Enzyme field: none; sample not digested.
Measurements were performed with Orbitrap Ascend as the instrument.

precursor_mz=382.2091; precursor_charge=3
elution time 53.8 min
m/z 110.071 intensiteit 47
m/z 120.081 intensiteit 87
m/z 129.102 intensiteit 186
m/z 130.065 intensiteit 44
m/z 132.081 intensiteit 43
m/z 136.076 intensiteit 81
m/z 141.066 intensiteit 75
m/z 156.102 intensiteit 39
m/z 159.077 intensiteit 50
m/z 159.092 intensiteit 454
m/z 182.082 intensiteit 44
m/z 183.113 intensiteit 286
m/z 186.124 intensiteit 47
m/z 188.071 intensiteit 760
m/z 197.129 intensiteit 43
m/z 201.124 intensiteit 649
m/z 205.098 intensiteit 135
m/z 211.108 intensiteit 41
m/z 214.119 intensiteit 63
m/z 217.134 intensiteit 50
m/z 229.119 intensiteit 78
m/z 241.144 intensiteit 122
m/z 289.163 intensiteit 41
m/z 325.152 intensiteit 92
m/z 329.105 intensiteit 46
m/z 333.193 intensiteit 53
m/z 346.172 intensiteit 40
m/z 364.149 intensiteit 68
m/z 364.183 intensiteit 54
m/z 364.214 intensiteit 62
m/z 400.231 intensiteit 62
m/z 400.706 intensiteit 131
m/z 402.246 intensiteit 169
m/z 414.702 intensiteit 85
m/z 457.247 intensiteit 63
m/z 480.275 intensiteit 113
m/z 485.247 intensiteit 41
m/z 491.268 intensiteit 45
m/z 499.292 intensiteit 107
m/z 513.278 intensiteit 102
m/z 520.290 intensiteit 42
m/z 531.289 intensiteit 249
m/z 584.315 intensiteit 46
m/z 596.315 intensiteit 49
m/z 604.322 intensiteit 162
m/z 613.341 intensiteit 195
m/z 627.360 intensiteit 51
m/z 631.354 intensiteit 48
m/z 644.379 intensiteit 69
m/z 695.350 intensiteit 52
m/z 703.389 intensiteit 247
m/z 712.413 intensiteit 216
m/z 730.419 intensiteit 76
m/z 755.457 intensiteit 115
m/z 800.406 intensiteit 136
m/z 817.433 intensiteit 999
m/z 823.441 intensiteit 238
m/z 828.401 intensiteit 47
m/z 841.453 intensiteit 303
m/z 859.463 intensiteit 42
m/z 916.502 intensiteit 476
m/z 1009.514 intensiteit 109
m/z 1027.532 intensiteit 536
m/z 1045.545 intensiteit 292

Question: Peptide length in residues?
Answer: Its length is 9 residues.

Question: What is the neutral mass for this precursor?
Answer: The value is 1143.605 Da, the product of (m/z − 1.00728) and 3.

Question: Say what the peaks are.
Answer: 205.098 = y(1) +W | 333.193 = y(2) +K | 604.322 = y(4) +RD | 703.389 = y(5) +V | 817.433 = y(6) +N | 916.502 = y(7) +V | 1045.545 = y(8) +E | 229.119 = b(2) +VE | 800.406 = y(6)-17 | 400.706 = y(6)-17^2 | 1027.532 = y(8)-18 | 211.108 = b(2)-18 | 201.124 = a(2) | 186.124 = int VN-28 | 214.119 = int VN | 400.231 = int RDK | 485.247 = int NVRD | 159.092 = immonium W

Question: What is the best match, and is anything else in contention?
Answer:
1. VEVNVRDKW (confidence 99%)

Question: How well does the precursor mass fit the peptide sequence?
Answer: Error +1.6 ppm vs. calculated m/z 382.2085.

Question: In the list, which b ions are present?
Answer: b2.

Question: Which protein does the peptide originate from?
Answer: Ankyrin repeat and BTB/POZ domain-containing protein 1 (ABTB1, Q969K4), residues 27 to 35.